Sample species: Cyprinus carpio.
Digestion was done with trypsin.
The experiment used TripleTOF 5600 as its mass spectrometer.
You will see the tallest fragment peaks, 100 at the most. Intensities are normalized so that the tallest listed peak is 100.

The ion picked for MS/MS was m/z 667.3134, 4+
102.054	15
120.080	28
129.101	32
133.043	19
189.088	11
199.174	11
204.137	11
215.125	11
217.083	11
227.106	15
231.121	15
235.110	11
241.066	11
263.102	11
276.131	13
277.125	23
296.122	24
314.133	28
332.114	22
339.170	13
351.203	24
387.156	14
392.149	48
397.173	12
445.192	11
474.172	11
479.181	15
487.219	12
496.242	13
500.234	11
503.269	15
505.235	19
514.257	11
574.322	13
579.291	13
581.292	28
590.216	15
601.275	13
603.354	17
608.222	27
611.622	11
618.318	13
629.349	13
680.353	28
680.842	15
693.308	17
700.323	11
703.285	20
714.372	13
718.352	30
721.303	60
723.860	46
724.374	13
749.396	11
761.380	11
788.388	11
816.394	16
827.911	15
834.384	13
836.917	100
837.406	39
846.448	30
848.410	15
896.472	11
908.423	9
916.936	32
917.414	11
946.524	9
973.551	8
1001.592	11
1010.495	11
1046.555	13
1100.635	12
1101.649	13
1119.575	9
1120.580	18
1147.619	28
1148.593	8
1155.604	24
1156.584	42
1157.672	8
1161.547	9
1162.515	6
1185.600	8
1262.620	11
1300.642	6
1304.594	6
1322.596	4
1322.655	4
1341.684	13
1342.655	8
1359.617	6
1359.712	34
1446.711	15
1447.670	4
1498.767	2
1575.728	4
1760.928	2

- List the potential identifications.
  SEDFELIC[Carbamidomethyl]PESPDTTVKHTEFGK, near certain, 99%

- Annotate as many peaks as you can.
  m/z 102.054: Imm-E
m/z 120.080: Imm-F
m/z 129.101: y1-18
m/z 133.043: Imm-C(cam)
m/z 189.088: a2
m/z 204.137: y2
m/z 217.083: b2
m/z 235.110: internal DF-28
m/z 263.102: internal DF
m/z 296.122: internal PES-18
m/z 314.133: internal PES
m/z 332.114: b3
m/z 351.203: y3
m/z 392.149: internal EDF
m/z 479.181: b4
m/z 581.292: y5
m/z 590.216: b5-18
m/z 608.222: b5
m/z 611.622: y16^3
m/z 680.353: y12^2
m/z 693.308: a6
m/z 703.285: b6-18
m/z 718.352: y6
m/z 721.303: b6
m/z 723.860: y13^2
m/z 788.388: y14^2
m/z 827.911: y15-18^2
m/z 834.384: b7
m/z 836.917: y15^2
m/z 846.448: y7
m/z 908.423: y16-17^2
m/z 916.936: y16^2
m/z 1046.555: y9
m/z 1147.619: y10
m/z 1262.620: y11
m/z 1341.684: y12-18
m/z 1342.655: y12-17
m/z 1359.712: y12
m/z 1446.711: y13